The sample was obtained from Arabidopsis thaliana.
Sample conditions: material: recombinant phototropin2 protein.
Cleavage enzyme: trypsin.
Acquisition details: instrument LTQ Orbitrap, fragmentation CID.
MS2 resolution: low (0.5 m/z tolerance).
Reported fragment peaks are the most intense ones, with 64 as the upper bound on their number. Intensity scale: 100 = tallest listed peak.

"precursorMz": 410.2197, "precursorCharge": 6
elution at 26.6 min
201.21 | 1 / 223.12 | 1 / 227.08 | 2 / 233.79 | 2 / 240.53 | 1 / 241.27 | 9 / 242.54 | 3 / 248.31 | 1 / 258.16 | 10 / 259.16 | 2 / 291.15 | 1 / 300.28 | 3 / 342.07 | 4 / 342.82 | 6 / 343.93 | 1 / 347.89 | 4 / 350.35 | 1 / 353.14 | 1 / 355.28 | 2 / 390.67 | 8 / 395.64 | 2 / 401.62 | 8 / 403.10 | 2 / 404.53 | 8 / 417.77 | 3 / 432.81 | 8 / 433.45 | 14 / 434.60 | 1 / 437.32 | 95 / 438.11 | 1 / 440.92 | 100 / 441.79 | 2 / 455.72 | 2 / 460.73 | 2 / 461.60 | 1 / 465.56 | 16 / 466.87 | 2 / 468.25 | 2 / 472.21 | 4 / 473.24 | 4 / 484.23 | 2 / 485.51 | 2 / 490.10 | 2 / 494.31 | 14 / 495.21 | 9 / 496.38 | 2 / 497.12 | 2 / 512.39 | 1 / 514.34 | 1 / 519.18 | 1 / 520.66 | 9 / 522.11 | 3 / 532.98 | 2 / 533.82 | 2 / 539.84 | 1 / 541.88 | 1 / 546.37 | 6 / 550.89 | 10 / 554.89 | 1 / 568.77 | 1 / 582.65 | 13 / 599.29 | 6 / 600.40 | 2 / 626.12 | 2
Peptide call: TRPEDLWAAHSKPVYPLPHNK
Estimated probability: 99%
Modifications: none
Explained intensity: 34%
Specificity: one end was not made by the enzyme
Residues whose order the peaks leave open: T1-R2, E4-D5, W7-K21
Annotation:
241.27,b_2-NH3
258.16,b_2
355.28,b_3
440.92,b_7-H2O++
520.66,b_9++ or y_14+++
582.65,y_15+++
599.29,b_5
600.40,b_5 isotope